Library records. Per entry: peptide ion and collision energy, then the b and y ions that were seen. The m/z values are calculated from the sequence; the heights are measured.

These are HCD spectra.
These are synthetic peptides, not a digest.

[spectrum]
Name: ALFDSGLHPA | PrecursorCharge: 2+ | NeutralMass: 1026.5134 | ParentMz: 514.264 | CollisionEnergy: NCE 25
m/z 185.128: 40 <b2>
m/z 187.108: 5 <y2>
m/z 324.167: 6 <y3>
m/z 332.197: 6 <b3>
m/z 422.203: 27 <y8(2+)>
m/z 437.251: 1 <y4>
m/z 447.224: 3 <b4>
m/z 478.745: 6 <y9(2+)>
m/z 494.272: 8 <y5>
m/z 534.256: 1 <b5>
m/z 581.304: 26 <y6>
m/z 696.331: 43 <y7>
m/z 841.420: 2 <b8>
m/z 843.400: 100 <y8>
m/z 956.484: 1 <y9>

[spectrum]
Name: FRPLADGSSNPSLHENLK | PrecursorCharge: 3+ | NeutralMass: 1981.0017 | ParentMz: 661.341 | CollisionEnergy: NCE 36
m/z 147.113: 49 <y1>
m/z 260.197: 16 <y2>
m/z 304.177: 53 <b2>
m/z 320.674: 21 <y5(2+)>
m/z 374.240: 23 <y3>
m/z 422.719: 18 <b8(2+)>
m/z 469.259: 98 <y8(2+)>
m/z 503.282: 41 <y4>
m/z 514.314: 22 <b4>
m/z 585.351: 27 <b5>
m/z 640.341: 59 <y5>
m/z 700.378: 88 <b6>
m/z 753.425: 51 <y6>
m/z 757.399: 66 <b7>
m/z 791.397: 20 <y15(2+)>
m/z 804.892: 16 <b15(2+)>
m/z 840.457: 43 <y7>
m/z 844.431: 46 <b8>
m/z 931.463: 41 <b9>
m/z 937.510: 100 <y8>
m/z 1045.506: 94 <b10>
m/z 1342.675: 24 <b13>

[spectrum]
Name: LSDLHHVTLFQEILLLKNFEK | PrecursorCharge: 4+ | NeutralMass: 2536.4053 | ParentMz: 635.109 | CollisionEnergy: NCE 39
m/z 147.113: 62 <y1>
m/z 201.123: 48 <b2>
m/z 316.150: 20 <b3>
m/z 423.224: 28 <y3>
m/z 446.269: 19 <y7(2+)>
m/z 452.238: 35 <b8(2+)>
m/z 502.811: 9 <y8(2+)>
m/z 508.780: 18 <b9(2+)>
m/z 537.267: 83 <y4>
m/z 566.293: 17 <b5>
m/z 646.343: 39 <b11(2+)>
m/z 665.362: 94 <y5>
m/z 703.352: 48 <b6>
m/z 710.865: 51 <b12(2+)>
m/z 761.437: 21 <y12(2+)>
m/z 767.407: 10 <b13(2+)>
m/z 778.446: 100 <y6>
m/z 802.421: 24 <b7>
m/z 868.503: 9 <y14(2+)>
m/z 891.530: 93 <y7>
m/z 903.468: 39 <b8>
m/z 1004.614: 95 <y8>
m/z 1016.552: 27 <b9>
m/z 1117.698: 18 <y9>
m/z 1163.621: 15 <b10>
m/z 1246.741: 21 <y10>
m/z 1374.799: 10 <y11>
m/z 1420.722: 9 <b12>

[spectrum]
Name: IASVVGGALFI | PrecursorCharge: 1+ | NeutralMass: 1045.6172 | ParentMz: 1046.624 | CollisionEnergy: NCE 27
m/z 272.160: 11 <b3>
m/z 279.170: 14 <y2>
m/z 371.229: 24 <b4>
m/z 470.297: 25 <b5>
m/z 577.334: 15 <y6>
m/z 584.340: 29 <b7>
m/z 655.377: 100 <b8>
m/z 676.403: 22 <y7>
m/z 768.461: 57 <b9>
m/z 915.530: 28 <b10>

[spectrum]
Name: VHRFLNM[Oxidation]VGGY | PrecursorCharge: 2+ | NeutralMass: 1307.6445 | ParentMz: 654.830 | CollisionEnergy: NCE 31
m/z 182.081: 21 <y1>
m/z 237.135: 15 <b2>
m/z 239.103: 12 <y2>
m/z 296.124: 9 <y3>
m/z 384.219: 17 <b6(2+)>
m/z 393.236: 10 <b3>
m/z 395.193: 6 <y4>
m/z 457.737: 100 <b7(2+)>
m/z 507.271: 22 <b8(2+)>
m/z 535.782: 23 <b9(2+)>
m/z 540.304: 3 <b4>
m/z 542.228: 2 <y5>
m/z 564.293: 17 <b10(2+)>
m/z 605.295: 12 <y10(2+)>
m/z 653.388: 13 <b5>
m/z 656.271: 4 <y6>
m/z 767.431: 13 <b6>
m/z 914.466: 14 <b7>
m/z 916.423: 2 <y8>
m/z 1013.535: 8 <b8>
m/z 1070.556: 3 <b9>
m/z 1072.524: 9 <y9>
m/z 1127.578: 3 <b10>

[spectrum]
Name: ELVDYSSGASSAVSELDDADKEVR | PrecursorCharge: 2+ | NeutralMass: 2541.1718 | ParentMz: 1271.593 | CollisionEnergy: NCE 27
m/z 175.119: 25 <y1>
m/z 531.325: 50 <y4>
m/z 717.389: 50 <y6>
m/z 832.416: 50 <y7>
m/z 961.951: 25 <y19(2+)>
m/z 1043.482: 100 <y20(2+)>
m/z 1060.527: 25 <y9>
m/z 1100.996: 25 <y21(2+)>
m/z 1150.530: 25 <y22(2+)>
m/z 1276.602: 75 <y11>
m/z 1375.670: 50 <y12>
m/z 1446.707: 25 <y13>
m/z 1533.739: 25 <y14>
m/z 1620.771: 25 <y15>

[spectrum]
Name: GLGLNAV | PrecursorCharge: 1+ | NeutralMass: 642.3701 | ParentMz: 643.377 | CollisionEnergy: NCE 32
m/z 118.086: 11 <y1>
m/z 171.113: 39 <b2>
m/z 189.123: 9 <y2>
m/z 228.134: 100 <b3>
m/z 303.166: 26 <y3>
m/z 341.218: 15 <b4>
m/z 416.250: 3 <y4>
m/z 455.261: 18 <b5>
m/z 526.298: 16 <b6>

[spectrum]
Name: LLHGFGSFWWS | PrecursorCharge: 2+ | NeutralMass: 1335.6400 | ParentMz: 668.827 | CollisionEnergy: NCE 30
m/z 106.050: 6 <y1>
m/z 227.175: 2 <b2>
m/z 292.129: 56 <y2>
m/z 364.234: 14 <b3>
m/z 421.256: 6 <b4>
m/z 478.208: 4 <y3>
m/z 523.266: 9 <b9(2+)>
m/z 568.324: 10 <b5>
m/z 616.306: 3 <b10(2+)>
m/z 625.346: 8 <b6>
m/z 712.378: 16 <b7>
m/z 859.446: 61 <b8>
m/z 1045.525: 100 <b9>

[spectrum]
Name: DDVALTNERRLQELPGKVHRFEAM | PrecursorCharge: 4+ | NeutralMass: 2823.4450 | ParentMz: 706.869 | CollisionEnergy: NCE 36
m/z 150.058: 34 <y1>
m/z 221.095: 7 <y2>
m/z 231.061: 17 <b2>
m/z 330.130: 14 <b3>
m/z 395.687: 21 <y6(2+)>
m/z 401.167: 8 <b4>
m/z 445.221: 12 <y7(2+)>
m/z 509.269: 2 <y8(2+)>
m/z 514.262: 2 <b13(3+)>
m/z 586.306: 7 <y10(2+)>
m/z 642.848: 2 <y11(2+)>
m/z 653.308: 13 <y5>
m/z 656.363: 8 <y16(3+)>
m/z 679.036: 8 <b18(3+)>
m/z 707.369: 100 <y12(2+)>
m/z 724.722: 6 <b19(3+)>
m/z 737.392: 2 <y18(3+)>
m/z 770.889: 26 <b13(2+)>
m/z 771.074: 5 <y19(3+)>
m/z 771.398: 22 <y13(2+)>
m/z 776.756: 3 <b20(3+)>
m/z 790.366: 42 <y6>
m/z 808.769: 5 <y20(3+)>
m/z 825.779: 3 <b21(3+)>
m/z 827.431: 20 <b14(2+)>
m/z 827.940: 12 <y14(2+)>
m/z 832.448: 15 <y21(3+)>
m/z 865.471: 6 <y22(3+)>
m/z 868.793: 17 <b22(3+)>
m/z 889.435: 14 <y7>
m/z 892.472: 10 <b23(3+)>
m/z 904.469: 18 <b16(2+)>
m/z 968.516: 30 <b17(2+)>
m/z 1074.551: 3 <y9>
m/z 1171.604: 4 <y10>

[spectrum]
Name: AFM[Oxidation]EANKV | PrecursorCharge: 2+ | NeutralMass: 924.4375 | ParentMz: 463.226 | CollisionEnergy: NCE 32
m/z 118.086: 15 <y1>
m/z 219.113: 59 <b2>
m/z 246.181: 35 <y2>
m/z 354.173: 17 <y6(2+)>
m/z 360.224: 29 <y3>
m/z 366.148: 18 <b3>
m/z 427.707: 27 <y7(2+)>
m/z 431.261: 33 <y4>
m/z 495.191: 15 <b4>
m/z 560.304: 57 <y5>
m/z 566.228: 5 <b5>
m/z 707.339: 100 <y6>
m/z 854.408: 9 <y7>

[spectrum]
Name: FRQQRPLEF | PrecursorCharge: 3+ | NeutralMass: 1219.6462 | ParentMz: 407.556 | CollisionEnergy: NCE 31
m/z 166.086: 100 <y1>
m/z 304.177: 11 <b2>
m/z 358.701: 49 <b5(2+)>
m/z 407.228: 28 <b6(2+)>
m/z 432.235: 7 <b3>
m/z 463.770: 62 <b7(2+)>
m/z 528.291: 77 <b8(2+)>
m/z 560.294: 7 <b4>
m/z 716.395: 4 <b5>
m/z 813.448: 4 <b6>
m/z 926.532: 2 <b7>